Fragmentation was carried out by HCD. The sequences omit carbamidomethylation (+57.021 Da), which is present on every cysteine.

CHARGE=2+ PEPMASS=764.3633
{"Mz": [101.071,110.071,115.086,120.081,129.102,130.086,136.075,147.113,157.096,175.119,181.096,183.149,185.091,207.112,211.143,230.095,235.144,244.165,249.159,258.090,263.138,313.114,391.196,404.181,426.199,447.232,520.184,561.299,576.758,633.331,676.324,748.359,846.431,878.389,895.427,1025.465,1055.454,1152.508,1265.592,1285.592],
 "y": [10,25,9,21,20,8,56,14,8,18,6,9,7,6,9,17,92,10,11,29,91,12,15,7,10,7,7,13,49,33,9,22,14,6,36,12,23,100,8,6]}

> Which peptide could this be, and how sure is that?
YVIPCFDSVNSAR
Certainty: 0.99

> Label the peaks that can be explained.
ion	m/z
immonium F	120.08
immonium Y	136.08
y1	175.12
int. IP-CO	183.15
int. IP	211.14
int. PC-CO	230.10
a2	235.14
int. PC	258.09
b2	263.14
y4	447.23
int. PCFD	520.18
y10 2+	576.76
y6	633.33
y7	748.36
y8	895.43
y9	1055.45
y10	1152.51
y11	1265.59

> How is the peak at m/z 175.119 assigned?
mz=175.119; ion=y1; description=the last residue (R), charge 1+